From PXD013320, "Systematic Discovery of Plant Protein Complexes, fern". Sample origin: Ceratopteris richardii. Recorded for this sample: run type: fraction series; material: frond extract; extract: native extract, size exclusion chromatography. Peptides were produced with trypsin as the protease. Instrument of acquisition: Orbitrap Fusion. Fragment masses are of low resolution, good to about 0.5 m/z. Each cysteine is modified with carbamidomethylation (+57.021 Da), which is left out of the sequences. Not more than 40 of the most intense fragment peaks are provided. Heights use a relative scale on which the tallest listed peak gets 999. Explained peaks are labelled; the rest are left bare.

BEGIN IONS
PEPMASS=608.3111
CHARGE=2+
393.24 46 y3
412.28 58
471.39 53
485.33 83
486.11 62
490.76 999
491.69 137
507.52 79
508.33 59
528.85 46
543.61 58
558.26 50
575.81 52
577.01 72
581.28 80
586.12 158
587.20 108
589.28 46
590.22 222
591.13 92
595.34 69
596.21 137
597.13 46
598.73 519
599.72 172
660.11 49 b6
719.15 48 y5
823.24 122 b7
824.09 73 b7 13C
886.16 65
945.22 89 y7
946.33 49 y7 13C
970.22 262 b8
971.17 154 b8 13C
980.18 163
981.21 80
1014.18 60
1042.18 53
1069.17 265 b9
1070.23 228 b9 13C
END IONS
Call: GGRPEYYFVK 0.99
Monoisotopic mass: 1214.6084 Da
Cleavages seen: 6 of 9
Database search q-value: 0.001
From protein: NAD(P)-binding domain-containing protein (KP509_28G042600, A0A8T2RDC5)
Location: 137-146
Protein's organism: Ceratopteris richardii
Residues whose order the peaks leave open: G1-R3, P4-E5